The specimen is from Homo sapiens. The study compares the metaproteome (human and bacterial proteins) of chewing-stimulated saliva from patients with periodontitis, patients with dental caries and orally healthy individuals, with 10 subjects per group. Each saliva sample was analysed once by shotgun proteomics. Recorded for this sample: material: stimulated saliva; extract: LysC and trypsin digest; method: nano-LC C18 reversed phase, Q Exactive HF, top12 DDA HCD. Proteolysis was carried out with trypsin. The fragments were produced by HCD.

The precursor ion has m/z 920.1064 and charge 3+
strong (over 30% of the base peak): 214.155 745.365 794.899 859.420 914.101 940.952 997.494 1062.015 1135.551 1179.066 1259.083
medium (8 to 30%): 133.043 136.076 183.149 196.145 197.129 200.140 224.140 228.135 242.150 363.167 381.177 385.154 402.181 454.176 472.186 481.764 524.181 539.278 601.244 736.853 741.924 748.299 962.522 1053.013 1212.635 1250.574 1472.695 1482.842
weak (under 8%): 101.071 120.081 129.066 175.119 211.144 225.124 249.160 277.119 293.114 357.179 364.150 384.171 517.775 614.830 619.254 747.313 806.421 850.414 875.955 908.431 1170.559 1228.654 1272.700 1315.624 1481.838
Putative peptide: QLC[Carbamidomethyl]SFEIYEVPWEDRMSLVNSR
Conf.: fair
Next best: QLC[Carbamidomethyl]SFQ[Deamidated]IYEVPWEDRMSLVNSR [speculative]
Precursor neutral mass: 2757.297 Da
Interpreted peaks (top candidate):
y(1)	175.119
y(7)	806.421
y(8)	962.522
y(8)++	481.764
y(9)++	539.278
y(12)++	745.365
y(13)++	794.899
y(14)++	859.420
y(15)++	940.952
y(16)++	997.494
y(17)++	1062.015
y(18)++	1135.551
y(19)++	1179.066
y(20)++	1259.083
y(21)++	1315.624
b(2)	242.150
b(3)	402.181
y(12)-NH3	1472.695
y(12)-NH3++	736.853
y(14)-H2O++	850.414
y(17)-H2O++	1053.013
y(19)-NH3++	1170.559
y(20)-NH3++	1250.574
b(2)-H2O	224.140
b(2)-NH3	225.124
b(3)-H2O	384.171
b(3)-NH3	385.154
b(4)-NH3	472.186
b(5)-NH3	619.254
b(6)-H2O	747.313
b(6)-NH3	748.299
a(1)	101.071
a(2)	214.155
precursor-H2O+++	914.101
int VP	197.129
int FE	277.119
int YE	293.114
int SFE	364.150
int C[Carbamidomethyl]SFE	524.181
immonium F	120.081
immonium C(cam)	133.043
immonium Y	136.076